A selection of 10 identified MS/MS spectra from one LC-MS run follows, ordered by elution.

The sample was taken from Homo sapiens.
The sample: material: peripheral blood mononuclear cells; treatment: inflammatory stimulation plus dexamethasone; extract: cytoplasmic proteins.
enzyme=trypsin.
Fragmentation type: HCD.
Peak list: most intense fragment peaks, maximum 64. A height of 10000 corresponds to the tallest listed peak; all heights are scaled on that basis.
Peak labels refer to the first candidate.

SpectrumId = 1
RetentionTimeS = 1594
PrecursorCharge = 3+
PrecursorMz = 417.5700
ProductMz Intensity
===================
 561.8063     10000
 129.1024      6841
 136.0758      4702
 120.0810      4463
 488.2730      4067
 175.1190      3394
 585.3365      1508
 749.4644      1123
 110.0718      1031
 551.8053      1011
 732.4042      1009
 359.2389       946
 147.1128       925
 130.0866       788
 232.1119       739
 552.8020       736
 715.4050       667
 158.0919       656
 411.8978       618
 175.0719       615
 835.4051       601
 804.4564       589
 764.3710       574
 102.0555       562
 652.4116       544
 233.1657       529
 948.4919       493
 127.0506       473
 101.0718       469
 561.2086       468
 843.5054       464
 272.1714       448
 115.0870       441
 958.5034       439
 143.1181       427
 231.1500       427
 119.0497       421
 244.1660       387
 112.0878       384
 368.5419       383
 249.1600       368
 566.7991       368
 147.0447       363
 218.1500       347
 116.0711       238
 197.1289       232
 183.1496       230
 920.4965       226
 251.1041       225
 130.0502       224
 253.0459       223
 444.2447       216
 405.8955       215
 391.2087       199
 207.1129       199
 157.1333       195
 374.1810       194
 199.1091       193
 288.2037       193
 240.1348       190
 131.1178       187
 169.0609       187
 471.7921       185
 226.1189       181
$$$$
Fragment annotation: 102.0555 is imm(E), 112.0878 is imm(R-NH3), 120.0810 is imm(F), 158.0919 is y1-NH3, 175.1190 is y1, 288.2037 is y2, 359.2389 is y3, 391.2087 is int. FSR, 411.8978 is precursor-NH3(3+), 552.8020 is y9-H2O(2+), 561.8063 is y9(2+), 585.3365 is y5, 732.4042 is y6, 958.5034 is y8-NH3
Peptide: KFSRFPEALR (confidence 0.99)

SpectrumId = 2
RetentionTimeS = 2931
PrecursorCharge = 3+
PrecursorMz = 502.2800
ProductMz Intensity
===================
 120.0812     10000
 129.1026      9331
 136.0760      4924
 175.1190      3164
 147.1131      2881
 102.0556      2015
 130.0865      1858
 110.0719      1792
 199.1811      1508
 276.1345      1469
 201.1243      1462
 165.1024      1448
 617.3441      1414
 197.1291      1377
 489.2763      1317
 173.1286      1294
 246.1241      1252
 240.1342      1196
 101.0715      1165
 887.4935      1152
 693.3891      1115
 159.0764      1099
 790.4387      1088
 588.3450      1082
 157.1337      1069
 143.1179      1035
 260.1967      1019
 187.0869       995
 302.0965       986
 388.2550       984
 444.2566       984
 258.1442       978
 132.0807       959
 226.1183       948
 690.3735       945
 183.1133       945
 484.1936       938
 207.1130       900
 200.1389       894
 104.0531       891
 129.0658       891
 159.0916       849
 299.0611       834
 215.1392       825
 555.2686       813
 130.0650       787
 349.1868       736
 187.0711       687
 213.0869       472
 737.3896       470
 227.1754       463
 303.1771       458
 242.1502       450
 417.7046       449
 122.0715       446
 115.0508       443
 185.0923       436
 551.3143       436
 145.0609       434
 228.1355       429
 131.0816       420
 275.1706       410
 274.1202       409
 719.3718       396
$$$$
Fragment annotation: 101.0715 is imm(Q), 120.0812 is imm(F), 129.1026 is y1-H2O, 130.0865 is y1-NH3, 136.0760 is imm(Y), 147.1131 is y1, 240.1342 is int. PAA, 258.1442 is y2-NH3, 275.1706 is y2, 276.1345 is b2, 349.1868 is b6-NH3(2+), 388.2550 is y3, 444.2566 is y8(2+), 551.3143 is y4, 617.3441 is b5, 693.3891 is y6, 790.4387 is y7, 887.4935 is y8
Peptide: FQVKNPPAAYIQK with an M+1 precursor (confidence 0.85) or anything else (confidence 0.15)

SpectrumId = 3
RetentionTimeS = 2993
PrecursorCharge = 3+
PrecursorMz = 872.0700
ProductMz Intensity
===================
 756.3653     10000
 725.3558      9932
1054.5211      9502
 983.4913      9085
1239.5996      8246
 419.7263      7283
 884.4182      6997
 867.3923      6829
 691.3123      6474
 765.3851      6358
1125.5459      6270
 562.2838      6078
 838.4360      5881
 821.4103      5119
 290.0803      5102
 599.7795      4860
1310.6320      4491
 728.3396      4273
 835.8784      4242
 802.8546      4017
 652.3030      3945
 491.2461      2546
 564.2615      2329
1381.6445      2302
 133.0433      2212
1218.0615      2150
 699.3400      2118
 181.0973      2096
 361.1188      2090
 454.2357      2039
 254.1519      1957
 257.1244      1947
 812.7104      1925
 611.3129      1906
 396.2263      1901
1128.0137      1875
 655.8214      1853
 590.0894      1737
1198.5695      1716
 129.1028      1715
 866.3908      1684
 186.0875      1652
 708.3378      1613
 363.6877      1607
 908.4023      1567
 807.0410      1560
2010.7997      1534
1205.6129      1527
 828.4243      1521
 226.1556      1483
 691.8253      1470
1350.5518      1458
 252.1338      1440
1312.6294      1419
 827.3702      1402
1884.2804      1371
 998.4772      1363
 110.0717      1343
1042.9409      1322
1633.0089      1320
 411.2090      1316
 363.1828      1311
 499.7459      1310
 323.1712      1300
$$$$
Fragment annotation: 110.0717 is imm(H), 129.1028 is y1-H2O, 133.0433 is imm(C(cam)), 186.0875 is int. AN, 257.1244 is int. AAN, 290.0803 is int. C[+57.0215]E, 361.1188 is int. C[+57.0215]EA, 491.2461 is y4, 562.2838 is y5, 611.3129 is y12-H2O(2+), 655.8214 is y13(2+), 699.3400 is y6, 756.3653 is y7, 827.3702 is y16-NH3(2+), 835.8784 is y16(2+), 866.3908 is precursor-NH3(3+), 867.3923 is y8-NH3, 884.4182 is y8, 983.4913 is y9, 1054.5211 is y10, 1125.5459 is y11, 1128.0137 is y22(2+), 1239.5996 is y12, 1310.6320 is y13
Peptide: [+42.0106]-M[+15.9949]VAAATNNLC[+57.0215]EAANAAVQGHASQEK (confidence 0.99)

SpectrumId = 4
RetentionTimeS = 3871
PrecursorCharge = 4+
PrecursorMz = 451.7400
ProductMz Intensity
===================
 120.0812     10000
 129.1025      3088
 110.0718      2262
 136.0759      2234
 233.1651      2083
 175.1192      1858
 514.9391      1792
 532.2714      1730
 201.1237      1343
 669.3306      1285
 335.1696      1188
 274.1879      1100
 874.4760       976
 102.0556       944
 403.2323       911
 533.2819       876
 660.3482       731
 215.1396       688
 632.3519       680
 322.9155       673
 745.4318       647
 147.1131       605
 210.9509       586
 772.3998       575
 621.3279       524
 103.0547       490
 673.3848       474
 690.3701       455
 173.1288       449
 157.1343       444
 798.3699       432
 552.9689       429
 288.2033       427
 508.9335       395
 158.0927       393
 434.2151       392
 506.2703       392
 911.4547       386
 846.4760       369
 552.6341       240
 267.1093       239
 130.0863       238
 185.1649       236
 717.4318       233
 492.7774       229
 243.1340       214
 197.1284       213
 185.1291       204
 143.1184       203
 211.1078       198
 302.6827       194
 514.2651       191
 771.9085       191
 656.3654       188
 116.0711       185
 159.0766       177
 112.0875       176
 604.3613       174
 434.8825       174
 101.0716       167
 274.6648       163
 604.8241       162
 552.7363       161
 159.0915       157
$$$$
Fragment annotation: 102.0556 is imm(E), 110.0718 is imm(H), 112.0875 is imm(R-NH3), 120.0812 is imm(F), 136.0759 is imm(Y), 158.0927 is y1-NH3, 175.1192 is y1, 215.1396 is int. LE-CO, 233.1651 is a2, 243.1340 is int. LE, 267.1093 is int. EH, 274.1879 is y2, 335.1696 is y5(2+), 403.2323 is y3, 514.2651 is y4-H2O, 532.2714 is y4, 552.9689 is y13(3+), 669.3306 is y5, 772.3998 is y12(2+), 798.3699 is y6, 911.4547 is y7
Peptide: FIYN[+0.9840]RVVLEHEEVR (confidence 0.95)

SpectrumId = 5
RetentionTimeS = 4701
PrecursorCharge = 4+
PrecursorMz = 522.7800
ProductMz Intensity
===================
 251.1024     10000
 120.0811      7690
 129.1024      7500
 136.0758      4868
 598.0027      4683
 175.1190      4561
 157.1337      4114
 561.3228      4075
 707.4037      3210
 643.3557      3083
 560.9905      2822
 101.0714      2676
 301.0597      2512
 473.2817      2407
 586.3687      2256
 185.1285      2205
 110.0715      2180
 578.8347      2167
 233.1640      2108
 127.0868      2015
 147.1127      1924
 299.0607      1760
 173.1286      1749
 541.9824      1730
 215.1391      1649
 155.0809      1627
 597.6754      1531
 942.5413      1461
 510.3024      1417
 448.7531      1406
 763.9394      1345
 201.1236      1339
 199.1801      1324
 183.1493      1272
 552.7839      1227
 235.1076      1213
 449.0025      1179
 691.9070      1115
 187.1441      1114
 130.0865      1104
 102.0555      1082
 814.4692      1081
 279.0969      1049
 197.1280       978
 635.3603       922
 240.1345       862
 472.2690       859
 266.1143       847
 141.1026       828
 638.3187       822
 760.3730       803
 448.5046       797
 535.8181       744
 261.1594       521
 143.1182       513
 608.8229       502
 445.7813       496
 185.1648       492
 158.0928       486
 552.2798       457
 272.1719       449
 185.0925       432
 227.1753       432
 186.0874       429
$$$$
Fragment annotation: 101.0714 is imm(Q), 102.0555 is imm(E), 110.0715 is imm(H), 120.0811 is imm(F), 136.0758 is imm(Y), 158.0928 is y1-NH3, 175.1190 is y1, 251.1024 is a2, 279.0969 is b2, 445.7813 is y7(2+), 510.3024 is y8(2+), 541.9824 is y13(3+), 560.9905 is y14(3+), 561.3228 is y14(3+) 13C, 578.8347 is y9(2+), 643.3557 is y10(2+), 707.4037 is y11(2+), 763.9394 is y12(2+)
Peptide: DYQGPLKEHEVTIFVRR with an M+1 precursor (confidence 0.85) or DYQ[+0.9840]GPLKEHEVTIFVRR (confidence 0.05)

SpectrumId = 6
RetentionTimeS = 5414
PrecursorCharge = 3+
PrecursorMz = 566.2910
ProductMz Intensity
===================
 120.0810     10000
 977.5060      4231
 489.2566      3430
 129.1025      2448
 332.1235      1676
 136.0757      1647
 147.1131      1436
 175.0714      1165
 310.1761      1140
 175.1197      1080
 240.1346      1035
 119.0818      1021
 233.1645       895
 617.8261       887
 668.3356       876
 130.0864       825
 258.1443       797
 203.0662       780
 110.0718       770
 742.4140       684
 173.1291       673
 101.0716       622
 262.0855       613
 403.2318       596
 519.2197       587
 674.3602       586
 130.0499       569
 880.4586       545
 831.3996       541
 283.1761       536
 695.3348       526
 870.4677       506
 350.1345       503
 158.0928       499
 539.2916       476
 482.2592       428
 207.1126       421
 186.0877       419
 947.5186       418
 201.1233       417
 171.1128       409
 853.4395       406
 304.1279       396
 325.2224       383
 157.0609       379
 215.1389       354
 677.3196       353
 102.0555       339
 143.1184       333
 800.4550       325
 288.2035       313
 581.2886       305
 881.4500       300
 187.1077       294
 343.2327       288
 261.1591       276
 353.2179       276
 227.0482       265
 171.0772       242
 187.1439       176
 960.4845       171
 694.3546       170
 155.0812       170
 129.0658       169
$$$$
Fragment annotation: 102.0555 is imm(E), 120.0810 is imm(F), 129.1025 is y1-H2O, 130.0864 is y1-NH3, 136.0757 is imm(Y), 143.1184 is int. LG-CO, 147.1131 is y1, 155.0812 is int. PG, 158.0928 is int. NA-CO, 171.1128 is int. LG, 173.1291 is int. SI-CO, 175.0714 is a2, 186.0877 is int. NA, 201.1233 is int. SI, 203.0662 is b2, 233.1645 is int. FL-CO, 240.1346 is int. LGS-H2O, 258.1443 is int. LGS, 261.1591 is int. FL, 283.1761 is int. PGK, 310.1761 is y2, 332.1235 is b3-H2O, 350.1345 is b3, 489.2566 is y9(2+), 539.2916 is int. PGKNAA, 581.2886 is y5, 617.8261 is y12(2+), 677.3196 is y6-H2O, 695.3348 is y6, 880.4586 is y8, 960.4845 is y9-NH3, 977.5060 is y9
Peptide: DSFLGSIPGKNAAEYK (confidence 0.99)

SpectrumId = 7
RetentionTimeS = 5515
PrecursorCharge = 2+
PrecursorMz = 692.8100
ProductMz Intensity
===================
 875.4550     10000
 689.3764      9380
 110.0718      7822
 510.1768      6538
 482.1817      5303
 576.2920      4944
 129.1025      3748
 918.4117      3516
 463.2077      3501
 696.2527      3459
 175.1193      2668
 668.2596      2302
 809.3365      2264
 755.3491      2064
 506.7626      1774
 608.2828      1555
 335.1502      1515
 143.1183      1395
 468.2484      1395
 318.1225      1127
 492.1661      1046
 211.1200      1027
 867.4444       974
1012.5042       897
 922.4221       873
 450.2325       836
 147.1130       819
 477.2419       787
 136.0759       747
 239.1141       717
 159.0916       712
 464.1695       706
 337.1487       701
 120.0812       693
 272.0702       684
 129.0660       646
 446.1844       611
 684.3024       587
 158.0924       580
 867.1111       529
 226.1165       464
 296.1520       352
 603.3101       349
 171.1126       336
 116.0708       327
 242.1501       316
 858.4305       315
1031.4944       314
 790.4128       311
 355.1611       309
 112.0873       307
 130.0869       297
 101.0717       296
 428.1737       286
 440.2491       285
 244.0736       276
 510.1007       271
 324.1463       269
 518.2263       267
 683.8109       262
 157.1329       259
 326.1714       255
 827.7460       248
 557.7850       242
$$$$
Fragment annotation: 101.0717 is imm(Q), 110.0718 is imm(H), 112.0873 is imm(R-NH3), 158.0924 is y1-NH3, 159.0916 is imm(W), 175.1193 is y1, 211.1200 is int. TH-CO, 239.1141 is int. TH, 242.1501 is int. IQ, 244.0736 is a2, 272.0702 is b2, 296.1520 is int. HW-CO, 318.1225 is y2-NH3, 324.1463 is int. HW, 335.1502 is y2, 446.1844 is y3-NH3, 463.2077 is y3, 482.1817 is a4, 492.1661 is b4-H2O, 506.7626 is y7(2+), 510.1768 is b4, 576.2920 is y4, 668.2596 is a5, 683.8109 is precursor-H2O(2+), 684.3024 is precursor-NH3(2+), 689.3764 is y5, 696.2527 is b5, 809.3365 is b6, 858.4305 is y6-NH3, 875.4550 is y6, 922.4221 is b7, 1012.5042 is y7
Peptide: [-17.0265]-QC[+57.0215]THWLIQC[+57.0215]R (confidence 0.90)

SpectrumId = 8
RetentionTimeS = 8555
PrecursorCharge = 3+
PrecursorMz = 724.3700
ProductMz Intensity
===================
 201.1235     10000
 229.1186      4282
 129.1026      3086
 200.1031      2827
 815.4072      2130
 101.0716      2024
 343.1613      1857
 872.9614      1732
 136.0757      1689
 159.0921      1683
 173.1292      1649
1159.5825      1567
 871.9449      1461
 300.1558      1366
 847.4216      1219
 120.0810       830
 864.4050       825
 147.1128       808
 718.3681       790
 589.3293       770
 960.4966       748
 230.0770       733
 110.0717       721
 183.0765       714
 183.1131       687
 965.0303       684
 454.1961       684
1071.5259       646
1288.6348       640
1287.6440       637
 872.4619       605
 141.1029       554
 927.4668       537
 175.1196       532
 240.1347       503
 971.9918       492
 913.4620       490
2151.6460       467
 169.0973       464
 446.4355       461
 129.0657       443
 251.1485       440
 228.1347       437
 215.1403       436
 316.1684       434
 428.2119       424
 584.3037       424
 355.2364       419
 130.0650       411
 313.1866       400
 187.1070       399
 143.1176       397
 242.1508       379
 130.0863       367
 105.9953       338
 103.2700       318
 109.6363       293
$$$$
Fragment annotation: 101.0716 is imm(Q), 129.1026 is y1-H2O, 130.0863 is y1-NH3, 147.1128 is y1, 200.1031 is int. AQ, 201.1235 is a2, 228.1347 is int. IN, 229.1186 is b2, 230.0770 is int. ND, 242.1508 is int. QI, 300.1558 is b3, 313.1866 is int. LAQ, 343.1613 is int. IND, 428.2119 is b4, 589.3293 is y5, 718.3681 is y6, 815.4072 is y14(2+), 847.4216 is y7, 871.9449 is y15(2+), 927.4668 is y16-NH3(2+), 960.4966 is y8, 1071.5259 is y9-NH3, 1159.5825 is y10, 1287.6440 is y11
Peptide: DLAQINDLQAQLEEANKEK with an M+1 precursor (confidence 0.90)

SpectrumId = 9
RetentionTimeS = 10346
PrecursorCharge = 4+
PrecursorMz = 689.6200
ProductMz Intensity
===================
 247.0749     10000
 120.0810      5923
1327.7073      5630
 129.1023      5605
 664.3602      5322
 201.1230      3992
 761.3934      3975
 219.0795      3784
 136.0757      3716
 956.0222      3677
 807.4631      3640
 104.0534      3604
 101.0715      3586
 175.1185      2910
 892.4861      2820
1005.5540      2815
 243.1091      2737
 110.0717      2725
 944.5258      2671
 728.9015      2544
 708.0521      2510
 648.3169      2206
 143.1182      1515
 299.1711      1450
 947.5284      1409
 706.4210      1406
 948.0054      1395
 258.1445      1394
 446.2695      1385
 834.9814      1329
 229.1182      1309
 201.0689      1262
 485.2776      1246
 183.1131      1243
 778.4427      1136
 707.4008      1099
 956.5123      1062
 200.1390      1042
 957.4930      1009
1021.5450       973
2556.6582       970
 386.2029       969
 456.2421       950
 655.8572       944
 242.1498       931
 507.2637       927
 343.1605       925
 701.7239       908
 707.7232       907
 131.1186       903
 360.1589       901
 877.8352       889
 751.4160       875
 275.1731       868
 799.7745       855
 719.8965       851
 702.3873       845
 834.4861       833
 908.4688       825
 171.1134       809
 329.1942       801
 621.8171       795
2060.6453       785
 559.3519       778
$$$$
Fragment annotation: 101.0715 is imm(Q), 104.0534 is imm(M), 110.0717 is imm(H), 120.0810 is imm(F), 143.1182 is int. GL-CO, 171.1134 is int. GL, 175.1185 is y1, 183.1131 is int. IS-H2O, 201.1230 is int. IS, 219.0795 is a2, 229.1182 is int. DI, 242.1498 is int. LQ, 247.0749 is b2, 258.1445 is int. ISG, 299.1711 is int. GLQ, 343.1605 is int. VQD, 360.1589 is b3, 386.2029 is int. SGLQ, 446.2695 is y4, 456.2421 is int. VQDI, 559.3519 is y5, 664.3602 is y12(2+), 706.4210 is y6, 719.8965 is y13-NH3(2+), 807.4631 is y7, 834.4861 is y15(2+), 834.9814 is y15(2+) 13C, 944.5258 is y8, 956.0222 is y17(2+), 1005.5540 is y18(2+), 1327.7073 is y12
Peptide: MDISGLQVQDIVKPNTAHTFIITGR with an M+1 precursor (confidence 0.90)

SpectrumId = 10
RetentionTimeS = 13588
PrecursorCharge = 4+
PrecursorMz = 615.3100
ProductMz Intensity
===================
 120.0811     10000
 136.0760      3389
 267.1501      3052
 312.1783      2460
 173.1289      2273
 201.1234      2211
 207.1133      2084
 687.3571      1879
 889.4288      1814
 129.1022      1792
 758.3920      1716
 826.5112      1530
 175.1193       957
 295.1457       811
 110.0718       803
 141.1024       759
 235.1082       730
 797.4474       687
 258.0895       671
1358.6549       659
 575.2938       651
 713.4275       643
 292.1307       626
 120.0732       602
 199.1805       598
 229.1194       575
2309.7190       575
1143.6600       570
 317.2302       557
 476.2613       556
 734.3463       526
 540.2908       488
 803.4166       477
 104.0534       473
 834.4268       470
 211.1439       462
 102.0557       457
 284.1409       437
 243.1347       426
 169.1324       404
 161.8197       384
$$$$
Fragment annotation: 102.0557 is imm(E), 104.0534 is imm(M), 110.0718 is imm(H), 120.0811 is imm(F), 173.1289 is int. TV-CO, 175.1193 is y1, 201.1234 is int. TV, 211.1439 is int. IP, 229.1194 is int. VE, 258.0895 is int. PC[+57.0215], 267.1501 is a2, 295.1457 is b2, 312.1783 is y2, 476.2613 is int. PQHI, 540.2908 is y4, 687.3571 is y5, 758.3920 is y6, 889.4288 is y7, 1358.6549 is y11
Peptide: FFTVEPQHIPC[+57.0215]VLMAFLDHR with an M+1 precursor (confidence 0.90)